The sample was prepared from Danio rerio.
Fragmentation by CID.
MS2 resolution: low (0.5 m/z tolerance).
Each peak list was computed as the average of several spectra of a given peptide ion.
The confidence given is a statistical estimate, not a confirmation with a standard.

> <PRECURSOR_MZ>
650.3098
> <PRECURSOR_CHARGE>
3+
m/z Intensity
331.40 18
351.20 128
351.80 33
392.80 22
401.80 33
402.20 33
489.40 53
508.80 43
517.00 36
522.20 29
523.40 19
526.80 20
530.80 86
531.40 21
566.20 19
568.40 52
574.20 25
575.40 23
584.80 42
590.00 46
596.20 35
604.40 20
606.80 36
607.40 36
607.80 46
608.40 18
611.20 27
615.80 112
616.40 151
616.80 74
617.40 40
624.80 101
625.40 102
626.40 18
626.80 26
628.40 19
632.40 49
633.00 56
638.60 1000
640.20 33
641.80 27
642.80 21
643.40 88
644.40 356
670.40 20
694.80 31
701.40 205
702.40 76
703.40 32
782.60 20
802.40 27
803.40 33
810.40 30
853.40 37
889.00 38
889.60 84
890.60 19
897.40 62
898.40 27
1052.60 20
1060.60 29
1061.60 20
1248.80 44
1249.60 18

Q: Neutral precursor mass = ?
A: It comes to 1947.908 Da, via (m/z − 1.00728) × 3.

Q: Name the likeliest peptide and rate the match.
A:
* HLNVFGNDYSTPDGTGVR, very strong, 99%

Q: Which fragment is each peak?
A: 489.40 y5 | 604.40 y6 | 701.40 y7 | 351.20 y7²⁺ | 802.40 y8 | 889.60 y9 | 1052.60 y10 | 782.60 b7 | 897.40 b8 | 1060.60 b9 | 530.80 b9²⁺ | 1248.80 b11 | 624.80 b11²⁺ | 615.80 b11-H2O²⁺ | 644.40 precursor-H2O³⁺ | 702.40 y7 iso1 | 890.60 y9 iso1 | 898.40 b8 iso1 | 1061.60 b9 iso1